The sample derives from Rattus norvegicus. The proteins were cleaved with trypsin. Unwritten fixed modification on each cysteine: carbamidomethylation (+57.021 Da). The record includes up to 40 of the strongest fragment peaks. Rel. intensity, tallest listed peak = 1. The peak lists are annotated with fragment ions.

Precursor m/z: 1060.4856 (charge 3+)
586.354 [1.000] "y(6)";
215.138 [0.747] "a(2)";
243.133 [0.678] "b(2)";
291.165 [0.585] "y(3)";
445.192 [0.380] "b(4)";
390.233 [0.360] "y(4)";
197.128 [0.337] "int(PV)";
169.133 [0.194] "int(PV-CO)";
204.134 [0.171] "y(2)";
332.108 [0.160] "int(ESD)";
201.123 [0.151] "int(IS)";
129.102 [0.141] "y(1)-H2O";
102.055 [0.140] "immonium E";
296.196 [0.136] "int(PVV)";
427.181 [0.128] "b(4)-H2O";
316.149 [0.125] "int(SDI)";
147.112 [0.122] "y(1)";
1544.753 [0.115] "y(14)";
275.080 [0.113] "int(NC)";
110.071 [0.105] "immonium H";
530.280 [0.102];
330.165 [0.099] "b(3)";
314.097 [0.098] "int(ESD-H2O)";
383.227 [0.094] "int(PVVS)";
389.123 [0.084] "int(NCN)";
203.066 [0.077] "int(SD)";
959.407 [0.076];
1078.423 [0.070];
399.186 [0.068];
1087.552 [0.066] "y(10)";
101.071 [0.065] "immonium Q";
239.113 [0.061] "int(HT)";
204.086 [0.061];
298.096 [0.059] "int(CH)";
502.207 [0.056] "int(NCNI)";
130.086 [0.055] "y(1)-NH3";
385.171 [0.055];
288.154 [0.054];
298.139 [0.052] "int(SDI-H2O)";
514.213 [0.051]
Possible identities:
* LESDISAQTEYCHTPCTVNCNIPVVSGK: fairly high, 90%
Elemental formula: C132H211N37O48S3
Error: -0.6 ppm
Matched intensity: 93%
Cleavages seen: 10 of 27
Taxon: Rattus norvegicus
Order not shown by the fragments: L1-E2, I5-T14, P15-V18, N19-I22, P23-V24